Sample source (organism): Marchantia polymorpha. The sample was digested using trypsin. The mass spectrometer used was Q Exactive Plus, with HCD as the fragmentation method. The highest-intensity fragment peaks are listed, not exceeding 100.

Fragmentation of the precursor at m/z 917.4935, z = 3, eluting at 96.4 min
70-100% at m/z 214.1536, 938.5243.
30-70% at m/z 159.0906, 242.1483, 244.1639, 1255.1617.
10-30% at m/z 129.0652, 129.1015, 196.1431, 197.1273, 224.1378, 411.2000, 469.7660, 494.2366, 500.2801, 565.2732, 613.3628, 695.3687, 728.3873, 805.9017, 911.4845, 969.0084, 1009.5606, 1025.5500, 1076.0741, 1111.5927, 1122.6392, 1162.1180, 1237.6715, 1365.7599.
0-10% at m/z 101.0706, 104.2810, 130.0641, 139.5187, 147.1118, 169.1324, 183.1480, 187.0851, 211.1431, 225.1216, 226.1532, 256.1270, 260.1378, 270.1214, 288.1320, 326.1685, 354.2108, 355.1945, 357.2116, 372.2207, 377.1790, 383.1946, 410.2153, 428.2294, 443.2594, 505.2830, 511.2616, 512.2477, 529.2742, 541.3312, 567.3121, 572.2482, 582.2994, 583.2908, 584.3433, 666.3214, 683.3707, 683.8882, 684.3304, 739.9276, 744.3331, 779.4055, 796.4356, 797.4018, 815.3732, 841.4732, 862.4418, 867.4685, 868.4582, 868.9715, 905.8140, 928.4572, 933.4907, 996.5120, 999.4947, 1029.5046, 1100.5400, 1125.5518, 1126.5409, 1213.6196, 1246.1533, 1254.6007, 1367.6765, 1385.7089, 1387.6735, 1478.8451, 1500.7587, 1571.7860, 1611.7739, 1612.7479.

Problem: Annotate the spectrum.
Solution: 101.0706 [a_1] | 129.0652 [GA internal] | 129.1015 [y_1-H2O] | 147.1118 [y_1] | 159.0906 [W immonium] | 183.1480 [PL-CO internal] | 211.1431 [PL internal] | 214.1536 [a_2] | 224.1378 [b_2-H2O] | 225.1216 [b_2-NH3] | 226.1532 [y_2-H2O] | 242.1483 [b_2] | 244.1639 [y_2] | 260.1378 [WT-CO internal] | 270.1214 [WT-H2O internal] | 288.1320 [WT internal] | 326.1685 [PLD internal] | 354.2108 [y_3-H2O] | 355.1945 [y_3-NH3] | 357.2116 [LKD internal] | 372.2207 [y_3] | 410.2153 [b_3-H2O] | 411.2000 [b_3-NH3] | 428.2294 [b_3] | 443.2594 [y_4] | 469.7660 [y_9^2+] | 500.2801 [y_5] | 505.2830 [y_10^2+] | 511.2616 [b_4-H2O] | 512.2477 [b_4-NH3] | 529.2742 [b_4] | 567.3121 [PLDLGA internal] | 582.2994 [b_5-H2O] | 613.3628 [y_6] | 684.3304 [b_6-NH3] | 728.3873 [y_7] | 739.9276 [y_14^2+] | 796.4356 [b_7-H2O] | 805.9017 [b_14-H2O^2+] | 841.4732 [y_8] | 862.4418 [b_15-H2O^2+] | 867.4685 [b_8-H2O] | 868.4582 [b_8-NH3] | 868.9715 [y_16^2+] | 911.4845 [p-H2O^3+] | 933.4907 [y_17^2+] | 938.5243 [y_9] | 969.0084 [y_18^2+] | 996.5120 [b_9-H2O] | 1009.5606 [y_10] | 1025.5500 [y_19^2+] | 1076.0741 [y_20^2+] | 1111.5927 [y_21^2+] | 1122.6392 [y_11] | 1125.5518 [b_10-H2O] | 1126.5409 [b_10-NH3] | 1162.1180 [y_22^2+] | 1237.6715 [y_12] | 1246.1533 [y_23-H2O^2+] | 1254.6007 [b_11-H2O] | 1255.1617 [y_23^2+] | 1365.7599 [y_13] | 1367.6765 [b_12-H2O] | 1478.8451 [y_14] | 1611.7739 [b_14-NH3]

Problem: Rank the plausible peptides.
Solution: {"QIWTATLAEEELKDLAPLDLGAQPK": "confident, 99%"}

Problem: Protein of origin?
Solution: Anaphase-promoting complex subunit 4 WD40 domain-containing protein (AXG93_4448s1090, A0A176VCS9), residues 424 to 448.

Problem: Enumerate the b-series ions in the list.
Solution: b2, b3 and b4.

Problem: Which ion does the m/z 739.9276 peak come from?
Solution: Assignment for m/z 739.9276: y_14^2+, i.e. the last 14 residues (LKDLAPLDLGAQPK), charge 2+.

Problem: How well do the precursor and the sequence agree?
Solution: Since the calculated m/z is 917.4919, the error works out to +1.8 ppm.